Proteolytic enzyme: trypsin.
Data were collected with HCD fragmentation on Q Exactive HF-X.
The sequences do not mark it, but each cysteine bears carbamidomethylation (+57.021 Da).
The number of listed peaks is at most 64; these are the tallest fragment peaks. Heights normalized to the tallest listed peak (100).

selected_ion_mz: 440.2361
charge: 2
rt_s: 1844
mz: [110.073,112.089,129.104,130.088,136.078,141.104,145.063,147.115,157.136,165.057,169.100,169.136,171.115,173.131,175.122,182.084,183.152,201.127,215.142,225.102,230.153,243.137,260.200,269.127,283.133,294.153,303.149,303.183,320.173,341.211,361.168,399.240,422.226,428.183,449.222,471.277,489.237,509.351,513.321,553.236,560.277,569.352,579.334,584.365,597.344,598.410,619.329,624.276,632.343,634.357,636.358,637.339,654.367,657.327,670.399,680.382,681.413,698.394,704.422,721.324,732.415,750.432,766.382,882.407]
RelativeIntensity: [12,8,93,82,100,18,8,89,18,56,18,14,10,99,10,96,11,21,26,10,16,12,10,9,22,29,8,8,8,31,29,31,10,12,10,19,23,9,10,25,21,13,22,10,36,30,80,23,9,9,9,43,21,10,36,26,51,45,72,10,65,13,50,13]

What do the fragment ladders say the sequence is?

Precursor m/z = 440.2361, charge = 2+, neutral mass = 878.458 Da.

y series, read from the C-terminus, starting from water plus a proton (19.018):
y1 182.084: +163.066 = Y
y2 283.133: +101.049 = T
y? 637.339: +354.206 = residues left unassigned
y? 766.382: +129.043 = E
Taking the last y ion from MH+ leaves 113.08 = L/I

b fragments, read from the N-terminus, starting with one proton (1.007):
b2 243.137: +242.130 = tentatively E + L/I, or K + N, order unknown
b3 399.240: +156.103 = R
b5 597.344: +198.104 = tentatively P + T, order unknown
b6 698.394: +101.050 = T
What remains between the final b ion and the whole peptide (MH+, less water)? 163.06 = Y

So far the sequence reads LER[198.104 Da]TY, with masses in place of the unread parts. I and L are not distinguished.

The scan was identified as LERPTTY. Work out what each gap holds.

PT weighs 198.100, for the gap of 198.104.
Calculated mass 878.450 Da; observed 878.458 Da.

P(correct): 0.98
Fragment assignments: {"imm. R-NH3": 112.089, "imm. Y": 136.078, "y_1": 182.084, "a_2": 215.142, "b_2": 243.137, "y_2": 283.133, "b_3": 399.240, "a_5": 569.352, "b_5-H2O": 579.334, "b_5": 597.344, "y_5-H2O": 619.329, "y_5": 637.339, "a_6": 670.399, "b_6-H2O": 680.382, "b_6": 698.394, "y_6": 766.382}